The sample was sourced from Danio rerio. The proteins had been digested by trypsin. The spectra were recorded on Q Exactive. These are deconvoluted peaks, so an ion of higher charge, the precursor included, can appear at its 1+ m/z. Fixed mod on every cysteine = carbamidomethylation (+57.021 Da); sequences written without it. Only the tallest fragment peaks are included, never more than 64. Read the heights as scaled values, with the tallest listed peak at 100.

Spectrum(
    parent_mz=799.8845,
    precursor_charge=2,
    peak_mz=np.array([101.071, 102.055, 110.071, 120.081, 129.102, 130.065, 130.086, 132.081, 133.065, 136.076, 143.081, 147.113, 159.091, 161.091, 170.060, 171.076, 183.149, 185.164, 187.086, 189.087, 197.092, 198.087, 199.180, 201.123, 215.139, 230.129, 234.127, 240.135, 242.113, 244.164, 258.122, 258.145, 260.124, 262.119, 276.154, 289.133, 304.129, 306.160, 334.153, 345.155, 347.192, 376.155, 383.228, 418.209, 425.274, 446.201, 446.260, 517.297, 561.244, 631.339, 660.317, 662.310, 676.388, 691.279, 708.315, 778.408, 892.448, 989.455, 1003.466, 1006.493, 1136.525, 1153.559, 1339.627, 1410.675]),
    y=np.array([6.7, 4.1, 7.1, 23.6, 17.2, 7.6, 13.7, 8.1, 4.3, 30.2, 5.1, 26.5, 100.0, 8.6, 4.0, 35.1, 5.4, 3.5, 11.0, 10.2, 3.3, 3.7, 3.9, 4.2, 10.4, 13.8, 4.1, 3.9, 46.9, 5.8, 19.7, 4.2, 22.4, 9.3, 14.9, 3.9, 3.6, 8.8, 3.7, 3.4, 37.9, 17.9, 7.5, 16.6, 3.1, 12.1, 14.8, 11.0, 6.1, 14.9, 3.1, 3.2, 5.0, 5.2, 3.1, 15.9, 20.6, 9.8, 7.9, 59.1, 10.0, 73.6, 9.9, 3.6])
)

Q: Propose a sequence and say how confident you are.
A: TSAWFNNFNAVAEK
Conf.: 0.99

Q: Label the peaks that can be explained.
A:
* 102.055 = E immonium
* 120.081 = F immonium
* 129.102 = y1-H2O
* 130.086 = y1-NH3
* 147.113 = y1
* 159.091 = W immonium
* 161.091 = a2
* 171.076 = b2-H2O
* 189.087 = b2
* 230.129 = internal AW-CO
* 242.113 = b3-H2O
* 258.122 = internal AW
* 258.145 = y2-H2O
* 260.124 = b3
* 262.119 = internal FN
* 276.154 = y2
* 306.160 = internal WF-CO
* 334.153 = internal WF
* 345.155 = internal SAW
* 347.192 = y3
* 418.209 = a4
* 446.201 = b4
* 446.260 = y4
* 517.297 = y5
* 631.339 = y6
* 778.408 = y7
* 892.448 = y8
* 1006.493 = y9
* 1136.525 = y10-NH3
* 1153.559 = y10
* 1339.627 = y11
* 1410.675 = y12

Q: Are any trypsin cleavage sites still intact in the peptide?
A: It has none.

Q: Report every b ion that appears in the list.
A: b2, b3 and b4.

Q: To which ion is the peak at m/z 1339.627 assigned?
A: The identity of the m/z 1339.627 peak is y11: the last 11 residues (WFNNFNAVAEK), charge 1+.